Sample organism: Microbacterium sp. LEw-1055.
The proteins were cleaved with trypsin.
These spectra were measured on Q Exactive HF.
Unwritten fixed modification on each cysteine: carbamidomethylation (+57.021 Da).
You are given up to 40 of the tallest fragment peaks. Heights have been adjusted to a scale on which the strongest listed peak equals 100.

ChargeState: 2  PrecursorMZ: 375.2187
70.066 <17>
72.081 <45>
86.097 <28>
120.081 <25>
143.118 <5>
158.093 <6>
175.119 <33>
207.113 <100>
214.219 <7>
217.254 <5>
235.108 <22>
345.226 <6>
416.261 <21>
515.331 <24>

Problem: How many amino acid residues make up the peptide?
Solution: 7 residues long.

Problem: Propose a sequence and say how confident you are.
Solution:
#1 SFVAGLR (confidence 0.98)

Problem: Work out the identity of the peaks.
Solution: 72.081 is imm V, 86.097 is imm L/I, 120.081 is imm F, 158.093 is y1-NH3+, 175.119 is y1+, 207.113 is a2+, 235.108 is b2+, 345.226 is y3+, 416.261 is y4+, 515.331 is y5+

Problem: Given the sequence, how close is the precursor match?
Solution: Computed m/z 375.2189, giving -0.4 ppm error.

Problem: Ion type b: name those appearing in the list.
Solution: b2.

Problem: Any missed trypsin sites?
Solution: No missed cleavages.

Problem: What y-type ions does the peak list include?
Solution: y1, y3, y4 and y5.